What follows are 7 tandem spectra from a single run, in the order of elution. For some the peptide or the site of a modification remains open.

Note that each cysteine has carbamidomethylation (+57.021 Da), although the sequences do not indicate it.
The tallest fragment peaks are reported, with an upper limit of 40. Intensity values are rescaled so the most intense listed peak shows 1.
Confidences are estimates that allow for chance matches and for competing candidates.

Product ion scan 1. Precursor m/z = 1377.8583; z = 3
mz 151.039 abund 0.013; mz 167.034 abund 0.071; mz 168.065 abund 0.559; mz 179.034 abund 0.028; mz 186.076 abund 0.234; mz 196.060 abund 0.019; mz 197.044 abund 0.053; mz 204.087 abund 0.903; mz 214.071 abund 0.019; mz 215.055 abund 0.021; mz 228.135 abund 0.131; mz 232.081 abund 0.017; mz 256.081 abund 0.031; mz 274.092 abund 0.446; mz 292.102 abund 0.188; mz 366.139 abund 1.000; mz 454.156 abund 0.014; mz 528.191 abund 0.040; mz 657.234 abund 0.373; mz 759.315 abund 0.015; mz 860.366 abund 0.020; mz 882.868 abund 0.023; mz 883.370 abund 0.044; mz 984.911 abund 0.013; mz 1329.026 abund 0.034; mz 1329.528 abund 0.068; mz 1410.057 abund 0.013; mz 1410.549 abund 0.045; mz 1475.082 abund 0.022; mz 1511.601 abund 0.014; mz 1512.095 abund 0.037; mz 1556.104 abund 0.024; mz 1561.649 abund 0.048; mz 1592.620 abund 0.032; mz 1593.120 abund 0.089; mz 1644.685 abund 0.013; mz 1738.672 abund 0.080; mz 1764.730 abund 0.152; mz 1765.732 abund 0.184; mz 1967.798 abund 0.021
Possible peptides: unidentified

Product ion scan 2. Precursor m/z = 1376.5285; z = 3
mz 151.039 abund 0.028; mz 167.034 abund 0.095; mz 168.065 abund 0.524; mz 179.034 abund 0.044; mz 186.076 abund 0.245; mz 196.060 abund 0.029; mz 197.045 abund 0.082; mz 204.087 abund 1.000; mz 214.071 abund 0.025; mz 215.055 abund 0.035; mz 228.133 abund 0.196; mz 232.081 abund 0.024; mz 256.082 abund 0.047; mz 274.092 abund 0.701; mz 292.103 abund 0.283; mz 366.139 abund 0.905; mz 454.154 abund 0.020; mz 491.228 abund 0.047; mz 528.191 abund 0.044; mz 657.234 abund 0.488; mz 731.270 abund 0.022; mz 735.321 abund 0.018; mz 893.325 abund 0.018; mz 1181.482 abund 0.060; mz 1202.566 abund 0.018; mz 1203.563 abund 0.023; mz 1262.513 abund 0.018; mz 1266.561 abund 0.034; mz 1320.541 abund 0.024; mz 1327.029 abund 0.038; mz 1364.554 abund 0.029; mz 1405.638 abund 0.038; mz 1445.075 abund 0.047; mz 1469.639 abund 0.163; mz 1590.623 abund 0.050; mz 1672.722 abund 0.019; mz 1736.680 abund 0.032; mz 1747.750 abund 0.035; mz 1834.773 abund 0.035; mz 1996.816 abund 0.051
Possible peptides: unassigned

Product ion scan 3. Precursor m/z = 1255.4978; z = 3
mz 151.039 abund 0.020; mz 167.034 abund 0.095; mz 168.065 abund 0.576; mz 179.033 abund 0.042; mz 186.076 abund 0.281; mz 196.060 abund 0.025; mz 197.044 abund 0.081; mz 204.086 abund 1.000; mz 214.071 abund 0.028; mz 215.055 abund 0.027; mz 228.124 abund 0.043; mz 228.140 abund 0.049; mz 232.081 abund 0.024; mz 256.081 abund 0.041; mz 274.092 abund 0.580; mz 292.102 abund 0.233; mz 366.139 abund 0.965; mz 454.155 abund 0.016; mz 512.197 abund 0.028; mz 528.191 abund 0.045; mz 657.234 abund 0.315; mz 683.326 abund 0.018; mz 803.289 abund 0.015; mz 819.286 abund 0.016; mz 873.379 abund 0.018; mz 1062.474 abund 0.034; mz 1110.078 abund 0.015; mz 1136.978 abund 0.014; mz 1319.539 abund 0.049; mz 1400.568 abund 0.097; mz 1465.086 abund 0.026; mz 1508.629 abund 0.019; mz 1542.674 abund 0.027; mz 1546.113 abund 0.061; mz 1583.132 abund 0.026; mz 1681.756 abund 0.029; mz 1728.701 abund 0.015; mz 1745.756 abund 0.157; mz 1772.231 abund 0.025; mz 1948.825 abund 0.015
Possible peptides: unknown

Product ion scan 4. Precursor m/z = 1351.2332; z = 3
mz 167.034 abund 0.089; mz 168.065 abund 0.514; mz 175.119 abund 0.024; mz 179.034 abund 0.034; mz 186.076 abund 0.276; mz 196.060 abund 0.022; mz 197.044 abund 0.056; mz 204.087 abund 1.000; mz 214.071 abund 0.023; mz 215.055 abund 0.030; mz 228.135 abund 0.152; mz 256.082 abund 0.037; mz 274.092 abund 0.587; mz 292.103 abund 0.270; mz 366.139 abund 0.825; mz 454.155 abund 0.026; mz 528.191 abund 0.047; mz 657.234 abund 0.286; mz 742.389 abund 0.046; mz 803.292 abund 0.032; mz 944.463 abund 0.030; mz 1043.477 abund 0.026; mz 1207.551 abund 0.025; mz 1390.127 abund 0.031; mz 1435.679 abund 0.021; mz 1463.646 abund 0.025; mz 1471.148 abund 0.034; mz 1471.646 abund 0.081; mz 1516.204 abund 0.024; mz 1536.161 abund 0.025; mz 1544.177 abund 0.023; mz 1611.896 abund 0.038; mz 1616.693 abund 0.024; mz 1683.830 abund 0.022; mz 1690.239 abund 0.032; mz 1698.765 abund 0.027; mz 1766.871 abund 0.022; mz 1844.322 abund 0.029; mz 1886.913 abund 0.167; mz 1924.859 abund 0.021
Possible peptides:
  LANLTQGEDQYYLR plus an N-glycan near 2368 Da; its composition is open, 0.90
What each peak is:
mz 167.034 abund 0.089 n/a; mz 168.065 abund 0.514 ox HexNAc-2H2O; mz 175.119 abund 0.024 y1; mz 179.034 abund 0.034 n/a; mz 186.076 abund 0.276 ox HexNAc-H2O; mz 196.060 abund 0.022 n/a; mz 197.044 abund 0.056 n/a; mz 204.087 abund 1.000 ox HexNAc; mz 214.071 abund 0.023 n/a; mz 215.055 abund 0.030 n/a; mz 228.135 abund 0.152 internal NL; mz 256.082 abund 0.037 n/a; mz 274.092 abund 0.587 ox NeuAc-H2O; mz 292.103 abund 0.270 ox NeuAc; mz 366.139 abund 0.825 ox HexHexNAc; mz 454.155 abund 0.026 n/a; mz 528.191 abund 0.047 ox Hex2HexNAc; mz 657.234 abund 0.286 ox HexHexNAcNeuAc; mz 742.389 abund 0.046 y5; mz 803.292 abund 0.032 n/a; mz 944.463 abund 0.030 n/a; mz 1043.477 abund 0.026 y8; mz 1207.551 abund 0.025 Y4(2+); mz 1390.127 abund 0.031 n/a; mz 1435.679 abund 0.021 n/a; mz 1463.646 abund 0.025 n/a; mz 1471.148 abund 0.034 n/a; mz 1471.646 abund 0.081 n/a; mz 1516.204 abund 0.024 n/a; mz 1536.161 abund 0.025 n/a; mz 1544.177 abund 0.023 n/a; mz 1611.896 abund 0.038 n/a; mz 1616.693 abund 0.024 n/a; mz 1683.830 abund 0.022 Y0; mz 1690.239 abund 0.032 n/a; mz 1698.765 abund 0.027 n/a; mz 1766.871 abund 0.022 n/a; mz 1844.322 abund 0.029 n/a; mz 1886.913 abund 0.167 Y1; mz 1924.859 abund 0.021 n/a

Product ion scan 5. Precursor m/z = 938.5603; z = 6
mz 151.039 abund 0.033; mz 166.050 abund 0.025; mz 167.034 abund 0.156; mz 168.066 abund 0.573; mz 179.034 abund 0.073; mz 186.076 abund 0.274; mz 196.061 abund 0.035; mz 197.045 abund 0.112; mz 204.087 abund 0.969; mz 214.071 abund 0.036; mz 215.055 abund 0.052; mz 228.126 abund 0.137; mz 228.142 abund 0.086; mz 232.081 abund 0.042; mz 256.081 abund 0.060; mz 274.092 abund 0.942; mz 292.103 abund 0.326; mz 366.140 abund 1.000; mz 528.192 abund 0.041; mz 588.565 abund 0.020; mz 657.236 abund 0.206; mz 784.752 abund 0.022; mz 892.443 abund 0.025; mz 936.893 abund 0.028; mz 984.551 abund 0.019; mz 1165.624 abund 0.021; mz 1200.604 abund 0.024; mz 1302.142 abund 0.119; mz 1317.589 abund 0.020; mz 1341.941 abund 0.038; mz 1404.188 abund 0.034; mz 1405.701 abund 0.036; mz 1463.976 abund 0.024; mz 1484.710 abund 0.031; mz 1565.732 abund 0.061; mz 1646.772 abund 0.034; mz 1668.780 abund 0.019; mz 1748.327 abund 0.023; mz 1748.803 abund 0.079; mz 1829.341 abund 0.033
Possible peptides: unknown

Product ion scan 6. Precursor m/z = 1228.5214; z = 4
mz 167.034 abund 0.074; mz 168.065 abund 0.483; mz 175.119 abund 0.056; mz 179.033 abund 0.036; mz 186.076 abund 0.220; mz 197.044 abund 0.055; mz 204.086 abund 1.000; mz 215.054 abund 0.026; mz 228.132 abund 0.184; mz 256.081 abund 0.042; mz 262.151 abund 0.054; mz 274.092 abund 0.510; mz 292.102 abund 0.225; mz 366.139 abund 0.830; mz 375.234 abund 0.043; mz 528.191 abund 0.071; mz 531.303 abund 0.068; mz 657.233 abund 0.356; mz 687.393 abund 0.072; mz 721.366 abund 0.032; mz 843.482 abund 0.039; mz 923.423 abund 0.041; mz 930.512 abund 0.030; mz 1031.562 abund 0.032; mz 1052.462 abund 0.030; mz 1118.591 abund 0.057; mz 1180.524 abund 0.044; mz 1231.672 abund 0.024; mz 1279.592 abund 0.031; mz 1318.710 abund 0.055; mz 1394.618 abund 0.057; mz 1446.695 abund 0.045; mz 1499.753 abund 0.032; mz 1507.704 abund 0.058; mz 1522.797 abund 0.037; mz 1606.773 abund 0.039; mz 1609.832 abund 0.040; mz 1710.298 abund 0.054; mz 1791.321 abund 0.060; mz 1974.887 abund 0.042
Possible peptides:
  VENTTVYYLVLDVQESDCSVLSR, glycosylated (about 2222 Da of glycan, composition uncertain), 0.90
What each peak is:
mz 167.034 abund 0.074 n/a; mz 168.065 abund 0.483 ox HexNAc-2H2O; mz 175.119 abund 0.056 y1; mz 179.033 abund 0.036 n/a; mz 186.076 abund 0.220 ox HexNAc-H2O; mz 197.044 abund 0.055 n/a; mz 204.086 abund 1.000 ox HexNAc; mz 215.054 abund 0.026 n/a; mz 228.132 abund 0.184 internal VQ; mz 256.081 abund 0.042 n/a; mz 262.151 abund 0.054 y2; mz 274.092 abund 0.510 ox NeuAc-H2O; mz 292.102 abund 0.225 ox NeuAc; mz 366.139 abund 0.830 ox HexHexNAc; mz 375.234 abund 0.043 y3; mz 528.191 abund 0.071 ox Hex2HexNAc; mz 531.303 abund 0.068 n/a; mz 657.233 abund 0.356 ox HexHexNAcNeuAc; mz 687.393 abund 0.072 n/a; mz 721.366 abund 0.032 y6; mz 843.482 abund 0.039 n/a; mz 923.423 abund 0.041 y8; mz 930.512 abund 0.030 n/a; mz 1031.562 abund 0.032 n/a; mz 1052.462 abund 0.030 y9; mz 1118.591 abund 0.057 n/a; mz 1180.524 abund 0.044 y10; mz 1231.672 abund 0.024 n/a; mz 1279.592 abund 0.031 y11; mz 1318.710 abund 0.055 n/a; mz 1394.618 abund 0.057 y12; mz 1446.695 abund 0.045 Y1(2+); mz 1499.753 abund 0.032 n/a; mz 1507.704 abund 0.058 y13; mz 1522.797 abund 0.037 n/a; mz 1606.773 abund 0.039 y14; mz 1609.832 abund 0.040 n/a; mz 1710.298 abund 0.054 Y4(2+); mz 1791.321 abund 0.060 Y5(2+); mz 1974.887 abund 0.042 n/a

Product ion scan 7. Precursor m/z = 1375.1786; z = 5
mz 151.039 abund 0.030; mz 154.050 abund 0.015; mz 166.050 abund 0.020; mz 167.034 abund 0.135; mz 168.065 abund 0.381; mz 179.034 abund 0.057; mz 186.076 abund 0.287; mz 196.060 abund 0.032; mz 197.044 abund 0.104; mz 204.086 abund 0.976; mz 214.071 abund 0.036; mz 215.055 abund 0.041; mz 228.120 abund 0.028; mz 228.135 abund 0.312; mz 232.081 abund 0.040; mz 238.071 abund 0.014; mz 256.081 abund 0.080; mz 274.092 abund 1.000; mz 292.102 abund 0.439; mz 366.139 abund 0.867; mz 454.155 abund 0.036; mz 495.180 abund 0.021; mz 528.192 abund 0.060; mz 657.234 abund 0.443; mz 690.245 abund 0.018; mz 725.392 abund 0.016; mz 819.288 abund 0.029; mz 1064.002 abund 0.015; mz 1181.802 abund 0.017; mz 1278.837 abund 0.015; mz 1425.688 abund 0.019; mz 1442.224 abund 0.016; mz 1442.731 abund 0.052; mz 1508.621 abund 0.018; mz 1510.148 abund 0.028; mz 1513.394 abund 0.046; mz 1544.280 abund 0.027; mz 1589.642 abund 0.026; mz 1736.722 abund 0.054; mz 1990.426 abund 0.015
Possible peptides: unassigned

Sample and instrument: Sample conditions: material: serum. The protease used was trypsin. Fragmentation technique: HCD.